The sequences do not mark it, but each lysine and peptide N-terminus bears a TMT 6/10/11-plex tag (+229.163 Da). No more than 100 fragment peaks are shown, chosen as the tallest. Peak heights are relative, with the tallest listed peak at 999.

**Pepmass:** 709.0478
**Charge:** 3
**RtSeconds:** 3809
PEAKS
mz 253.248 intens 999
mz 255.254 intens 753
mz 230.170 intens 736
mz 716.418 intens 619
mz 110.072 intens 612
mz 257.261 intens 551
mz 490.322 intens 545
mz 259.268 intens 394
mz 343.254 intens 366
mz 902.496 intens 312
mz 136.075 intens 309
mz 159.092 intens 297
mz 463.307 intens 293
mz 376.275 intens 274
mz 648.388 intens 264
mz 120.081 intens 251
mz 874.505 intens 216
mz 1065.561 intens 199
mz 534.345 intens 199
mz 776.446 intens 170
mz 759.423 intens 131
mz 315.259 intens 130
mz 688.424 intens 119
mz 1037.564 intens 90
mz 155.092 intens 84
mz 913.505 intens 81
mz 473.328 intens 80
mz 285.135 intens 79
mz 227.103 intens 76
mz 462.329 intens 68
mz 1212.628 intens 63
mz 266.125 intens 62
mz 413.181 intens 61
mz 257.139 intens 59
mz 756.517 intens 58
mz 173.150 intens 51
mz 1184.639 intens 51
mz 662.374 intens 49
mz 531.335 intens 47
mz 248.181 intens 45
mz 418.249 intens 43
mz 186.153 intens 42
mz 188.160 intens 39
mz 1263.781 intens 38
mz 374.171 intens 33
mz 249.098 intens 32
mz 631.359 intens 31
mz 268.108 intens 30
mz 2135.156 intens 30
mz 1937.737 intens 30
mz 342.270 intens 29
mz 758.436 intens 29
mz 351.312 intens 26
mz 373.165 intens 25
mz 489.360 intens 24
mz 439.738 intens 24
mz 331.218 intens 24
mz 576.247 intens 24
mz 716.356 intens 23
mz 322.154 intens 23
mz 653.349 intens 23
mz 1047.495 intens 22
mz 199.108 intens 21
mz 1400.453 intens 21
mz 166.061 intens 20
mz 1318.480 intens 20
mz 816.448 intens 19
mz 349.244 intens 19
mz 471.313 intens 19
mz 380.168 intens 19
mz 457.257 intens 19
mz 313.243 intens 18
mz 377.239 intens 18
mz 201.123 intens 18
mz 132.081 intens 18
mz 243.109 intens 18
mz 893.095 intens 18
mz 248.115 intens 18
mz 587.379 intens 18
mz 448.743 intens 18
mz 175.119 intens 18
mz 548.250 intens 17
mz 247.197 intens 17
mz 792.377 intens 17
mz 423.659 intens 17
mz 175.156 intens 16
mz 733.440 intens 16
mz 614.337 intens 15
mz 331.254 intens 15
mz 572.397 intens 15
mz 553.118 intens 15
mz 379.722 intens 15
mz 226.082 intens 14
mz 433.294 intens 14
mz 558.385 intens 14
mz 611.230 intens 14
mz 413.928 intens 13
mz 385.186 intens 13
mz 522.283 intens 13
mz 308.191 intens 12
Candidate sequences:
1. LFPEWYFHQNASK: 99%
Mods: only the fixed ones; Theoretical neutral mass: 2124.1198 Da; Error: +0.8 ppm; Share of listed intensity explained: 63%; Cleavages seen: 12 of 12; Precursor neutral mass: 2124.122 Da; Order not fixed by the main ion series: none
Annotation: [(110.072, "H immonium"), (120.081, "F immonium"), (136.075, "Y immonium"), (159.092, "W immonium"), (199.108, "internal-PE-CO"), (227.103, "internal-PE"), (230.170, "cleaved tag"), (243.109, "internal-QN"), (257.139, "internal-FH-CO"), (266.125, "internal-HQ"), (285.135, "internal-FH"), (315.259, "a1"), (343.254, "b1"), (374.171, "internal-FPE"), (376.275, "y1"), (379.722, "y5-H2O 2+"), (380.168, "internal-HQN"), (413.181, "internal-PEW"), (448.743, "y6-NH3 2+"), (457.257, "y6 2+"), (462.329, "a2"), (463.307, "y2"), (490.322, "b2"), (534.345, "y3"), (576.247, "internal-PEWY"), (587.379, "b3"), (631.359, "y4-NH3"), (648.388, "y4"), (688.424, "a4"), (716.418, "b4"), (758.436, "y5-H2O"), (759.423, "y5-NH3"), (776.446, "y5"), (874.505, "a5"), (902.496, "b5"), (913.505, "y6"), (1037.564, "a6"), (1065.561, "b6"), (1184.639, "a7"), (1212.628, "b7")]

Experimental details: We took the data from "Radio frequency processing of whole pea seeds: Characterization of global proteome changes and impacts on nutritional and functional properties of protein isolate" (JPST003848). Sample: Lathyrus oleraceus subsp. oleraceus. The sample: material: seed protein isolate. The enzyme used for digestion was trypsin. Spectrometer: Q Exactive.